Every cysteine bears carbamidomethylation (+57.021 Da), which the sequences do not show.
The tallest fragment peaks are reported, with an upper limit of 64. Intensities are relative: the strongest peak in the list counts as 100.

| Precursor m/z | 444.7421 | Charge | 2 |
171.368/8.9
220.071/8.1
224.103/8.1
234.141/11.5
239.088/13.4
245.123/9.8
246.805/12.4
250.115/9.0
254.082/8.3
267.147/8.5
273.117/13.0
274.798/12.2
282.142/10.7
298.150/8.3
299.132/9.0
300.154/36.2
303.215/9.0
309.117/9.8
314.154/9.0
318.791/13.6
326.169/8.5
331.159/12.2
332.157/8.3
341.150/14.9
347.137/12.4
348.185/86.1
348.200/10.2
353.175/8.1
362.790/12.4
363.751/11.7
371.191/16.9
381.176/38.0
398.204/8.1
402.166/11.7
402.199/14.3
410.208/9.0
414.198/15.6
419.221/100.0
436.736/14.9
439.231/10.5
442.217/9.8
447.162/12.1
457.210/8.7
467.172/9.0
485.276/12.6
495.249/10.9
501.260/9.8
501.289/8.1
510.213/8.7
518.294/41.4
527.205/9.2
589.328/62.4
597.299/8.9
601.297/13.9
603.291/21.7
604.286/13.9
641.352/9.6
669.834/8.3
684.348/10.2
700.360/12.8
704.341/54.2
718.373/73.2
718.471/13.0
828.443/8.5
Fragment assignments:
234.141 → y2 +SK
348.185 → y3 +N
419.221 → y4 +A
518.294 → y5 +V
589.328 → y6 +A
718.373 → y7 +E
300.154 → b3 +AVE
371.191 → b4 +A
331.159 → y3-NH3
402.199 → y4-NH3
501.260 → y5-NH3
700.360 → y7-H2O
282.142 → b3-H2O
353.175 → b4-H2O
273.117 → internal-ANS
Ranking:
1) AVEAVANSK - 0.99
Formula: C37H65N11O14
Monoisotopic mass: 887.4712 Da
Share of listed intensity explained: 46%
Bonds covered: 6 of 8
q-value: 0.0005
Precursor neutral mass: 887.470 Da

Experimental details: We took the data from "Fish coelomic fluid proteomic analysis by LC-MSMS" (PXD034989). The proteins underwent trypsin digestion. Instrument used: timsTOF Pro.